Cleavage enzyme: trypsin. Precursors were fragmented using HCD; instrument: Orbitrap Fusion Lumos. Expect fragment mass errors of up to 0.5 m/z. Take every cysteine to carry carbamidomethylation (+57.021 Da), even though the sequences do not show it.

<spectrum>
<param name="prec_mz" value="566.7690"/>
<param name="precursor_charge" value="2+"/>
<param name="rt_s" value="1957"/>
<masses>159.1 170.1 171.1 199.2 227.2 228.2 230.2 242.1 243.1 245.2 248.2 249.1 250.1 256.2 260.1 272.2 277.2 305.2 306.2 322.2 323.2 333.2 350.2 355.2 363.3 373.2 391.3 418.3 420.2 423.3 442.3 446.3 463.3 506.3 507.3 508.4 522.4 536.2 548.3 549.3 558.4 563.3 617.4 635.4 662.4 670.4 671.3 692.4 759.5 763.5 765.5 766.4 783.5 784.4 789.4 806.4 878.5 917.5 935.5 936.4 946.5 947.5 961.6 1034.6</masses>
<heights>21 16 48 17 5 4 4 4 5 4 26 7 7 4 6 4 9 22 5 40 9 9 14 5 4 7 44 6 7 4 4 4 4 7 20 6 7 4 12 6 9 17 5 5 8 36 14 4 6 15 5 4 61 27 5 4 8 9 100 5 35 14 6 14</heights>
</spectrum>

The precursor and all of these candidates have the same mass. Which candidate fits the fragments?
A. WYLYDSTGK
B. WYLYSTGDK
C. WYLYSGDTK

Option C, WYLYSGDTK.

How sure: 99%
Explained peaks:
248.2	y2
363.3	y3
420.2	y4
507.3	y5
670.4	y6
783.5	y7
946.5	y8
350.2	b2
463.3	b3
230.2	y2-18
765.5	y7-18
333.2	b2-17
322.2	a2
508.4	y5 13C
671.3	y6 13C
784.4	y7 13C
947.5	y8 13C